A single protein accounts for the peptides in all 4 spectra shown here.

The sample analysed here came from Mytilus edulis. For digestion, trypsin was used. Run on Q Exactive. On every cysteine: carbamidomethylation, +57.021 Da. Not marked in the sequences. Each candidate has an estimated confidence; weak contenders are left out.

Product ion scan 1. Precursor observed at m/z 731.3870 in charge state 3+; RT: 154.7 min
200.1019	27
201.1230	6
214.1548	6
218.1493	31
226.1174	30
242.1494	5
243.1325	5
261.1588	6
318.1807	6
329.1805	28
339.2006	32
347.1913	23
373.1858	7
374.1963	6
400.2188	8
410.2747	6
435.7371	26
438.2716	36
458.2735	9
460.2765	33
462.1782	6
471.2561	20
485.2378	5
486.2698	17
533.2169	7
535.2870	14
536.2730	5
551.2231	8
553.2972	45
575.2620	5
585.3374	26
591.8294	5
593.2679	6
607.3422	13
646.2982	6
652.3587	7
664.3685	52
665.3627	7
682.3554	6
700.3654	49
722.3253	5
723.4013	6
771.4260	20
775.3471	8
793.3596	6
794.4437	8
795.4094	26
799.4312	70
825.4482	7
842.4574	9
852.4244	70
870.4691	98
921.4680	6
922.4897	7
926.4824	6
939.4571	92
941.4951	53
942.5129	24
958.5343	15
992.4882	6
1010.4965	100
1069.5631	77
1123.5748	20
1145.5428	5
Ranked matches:
  FPQLVDVAAQIASGMGFLEAK (98%)
What each peak is: 200.1019 -> internal AQ; 201.1230 -> y(2)-17; 214.1548 -> internal QL-28; 218.1493 -> y(2); 226.1174 -> internal PQ; 242.1494 -> internal QL; 243.1325 -> internal LE; 261.1588 -> internal FL; 318.1807 -> internal GFL; 329.1805 -> y(3)-18; 339.2006 -> internal PQL; 347.1913 -> y(3); 373.1858 -> b(3); 400.2188 -> internal QIAS; 438.2716 -> internal PQLV; 458.2735 -> a(4); 460.2765 -> y(4); 486.2698 -> b(4); 553.2972 -> internal PQLVD; 585.3374 -> b(5); 607.3422 -> y(5); 664.3685 -> y(6); 682.3554 -> b(6)-18; 700.3654 -> b(6); 795.4094 -> y(7); 799.4312 -> b(7); 852.4244 -> y(8); 870.4691 -> b(8); 939.4571 -> y(9); 992.4882 -> y(10)-18; 1010.4965 -> y(10); 1069.5631 -> b(10); 1123.5748 -> y(11)

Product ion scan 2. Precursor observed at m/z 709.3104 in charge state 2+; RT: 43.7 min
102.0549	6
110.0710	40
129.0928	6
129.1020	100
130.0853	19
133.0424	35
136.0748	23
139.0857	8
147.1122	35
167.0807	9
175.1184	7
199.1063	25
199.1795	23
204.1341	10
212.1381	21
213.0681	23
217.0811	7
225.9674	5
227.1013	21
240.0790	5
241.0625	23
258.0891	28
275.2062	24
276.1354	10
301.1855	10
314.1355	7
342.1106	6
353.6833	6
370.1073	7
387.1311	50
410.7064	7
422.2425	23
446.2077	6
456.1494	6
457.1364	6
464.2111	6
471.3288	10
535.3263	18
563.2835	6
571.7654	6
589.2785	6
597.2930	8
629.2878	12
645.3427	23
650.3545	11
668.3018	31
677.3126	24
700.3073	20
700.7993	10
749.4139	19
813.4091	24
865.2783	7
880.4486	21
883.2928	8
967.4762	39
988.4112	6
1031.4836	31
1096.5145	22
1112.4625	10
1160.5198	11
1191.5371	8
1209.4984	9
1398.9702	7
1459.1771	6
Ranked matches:
  CPESMYDIM[Oxidation]KK (99%)
What each peak is: 102.0549 -> immonium E; 129.1020 -> y(1)-18; 130.0853 -> y(1)-17; 133.0424 -> a(1); 136.0748 -> immonium Y; 147.1122 -> y(1); 240.0790 -> b(2)-18; 258.0891 -> b(2); 275.2062 -> y(2); 314.1355 -> internal PES; 387.1311 -> b(3); 422.2425 -> y(3); 456.1494 -> b(4)-18; 464.2111 -> y(7)-17^2+; 471.3288 -> y(4)-64; 535.3263 -> y(4); 571.7654 -> y(9)-18^2+; 597.2930 -> y(10)-64^2+; 629.2878 -> y(10)^2+; 650.3545 -> y(5); 677.3126 -> precursor-64^2+; 700.3073 -> precursor-18^2+; 700.7993 -> precursor-17^2+; 749.4139 -> y(6)-64; 813.4091 -> y(6); 865.2783 -> b(7)-18; 880.4486 -> y(7)-64; 883.2928 -> b(7); 1031.4836 -> y(8); 1160.5198 -> y(9)

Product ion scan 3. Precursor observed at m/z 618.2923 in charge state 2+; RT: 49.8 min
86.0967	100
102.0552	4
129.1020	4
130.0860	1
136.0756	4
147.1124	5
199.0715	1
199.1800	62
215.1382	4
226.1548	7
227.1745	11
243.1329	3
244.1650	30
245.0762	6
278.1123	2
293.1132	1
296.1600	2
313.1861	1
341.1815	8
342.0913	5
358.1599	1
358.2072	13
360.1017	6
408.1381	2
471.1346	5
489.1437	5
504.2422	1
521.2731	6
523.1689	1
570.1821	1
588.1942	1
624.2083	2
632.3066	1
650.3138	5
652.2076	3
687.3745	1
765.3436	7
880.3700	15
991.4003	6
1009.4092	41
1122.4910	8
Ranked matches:
  IIEDDEYNPK (99%)
What each peak is: 86.0967 -> immonium L/I; 102.0552 -> immonium E; 129.1020 -> y(1)-18; 130.0860 -> y(1)-17; 136.0756 -> immonium Y; 147.1124 -> y(1); 199.1800 -> a(2); 215.1382 -> internal IE-28; 226.1548 -> y(2)-18; 227.1745 -> b(2); 243.1329 -> internal IE; 244.1650 -> y(2); 245.0762 -> internal ED; 278.1123 -> internal YN; 293.1132 -> internal EY; 341.1815 -> y(3)-17; 342.0913 -> internal EDD-18; 358.1599 -> internal IED; 358.2072 -> y(3); 360.1017 -> internal EDD; 408.1381 -> internal DEY; 489.1437 -> internal EDDE; 504.2422 -> y(4)-17; 521.2731 -> y(4); 523.1689 -> internal DDEY; 632.3066 -> y(5)-18; 650.3138 -> y(5); 765.3436 -> y(6); 880.3700 -> y(7); 991.4003 -> y(8)-18; 1009.4092 -> y(8); 1122.4910 -> y(9)

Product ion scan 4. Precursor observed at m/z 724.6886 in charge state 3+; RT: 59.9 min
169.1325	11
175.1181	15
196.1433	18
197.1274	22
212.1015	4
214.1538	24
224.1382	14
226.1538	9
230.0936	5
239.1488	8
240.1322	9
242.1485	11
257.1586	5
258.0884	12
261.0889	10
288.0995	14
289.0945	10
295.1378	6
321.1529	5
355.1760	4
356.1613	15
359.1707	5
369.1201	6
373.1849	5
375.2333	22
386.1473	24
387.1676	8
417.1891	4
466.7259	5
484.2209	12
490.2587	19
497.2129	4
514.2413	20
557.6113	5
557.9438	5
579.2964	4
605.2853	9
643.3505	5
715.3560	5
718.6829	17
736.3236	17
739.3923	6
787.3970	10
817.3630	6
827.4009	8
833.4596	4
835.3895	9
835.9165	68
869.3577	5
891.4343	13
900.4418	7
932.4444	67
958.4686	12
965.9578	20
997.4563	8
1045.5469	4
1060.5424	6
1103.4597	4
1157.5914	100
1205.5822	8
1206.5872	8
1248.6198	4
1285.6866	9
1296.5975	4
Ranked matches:
  QLMEPCQKPKPVMDDLSR (99%)
What each peak is: 169.1325 -> internal PV-28; 175.1181 -> y(1); 197.1274 -> internal PV; 214.1538 -> a(2); 224.1382 -> b(2)-18; 226.1538 -> internal KP; 230.0936 -> internal PC-28; 242.1485 -> b(2); 257.1586 -> internal QK; 258.0884 -> internal PC; 261.0889 -> internal ME; 289.0945 -> internal CQ; 355.1760 -> b(3)-18; 356.1613 -> b(3)-17; 373.1849 -> b(3); 375.2333 -> y(3); 386.1473 -> internal PCQ; 417.1891 -> internal CQK; 466.7259 -> y(8)^2+; 484.2209 -> b(4)-18; 490.2587 -> y(4); 514.2413 -> internal PCQK; 579.2964 -> y(10)^2+; 605.2853 -> y(5); 643.3505 -> y(11)^2+; 718.6829 -> precursor-18^3+; 736.3236 -> y(6); 739.3923 -> internal PCQKPK; 787.3970 -> y(13)^2+; 827.4009 -> y(14)-17^2+; 835.3895 -> y(7); 835.9165 -> y(14)^2+; 869.3577 -> b(7)-18; 891.4343 -> y(15)-18^2+; 900.4418 -> y(15)^2+; 932.4444 -> y(8); 965.9578 -> y(16)^2+; 997.4563 -> b(8)-18; 1060.5424 -> y(9); 1157.5914 -> y(10); 1285.6866 -> y(11)

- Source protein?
  Tyrosine-protein kinase (MEDL_6393, A0A8S3Q462).

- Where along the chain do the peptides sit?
  QLMEPCQKPKPVMDDLSR (228-245), FPQLVDVAAQIASGMGFLEAK (352-372), IIEDDEYNPK (402-411), CPESMYDIMKK (479-489).

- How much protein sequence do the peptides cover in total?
  60 of 525 amino acid residues (11%).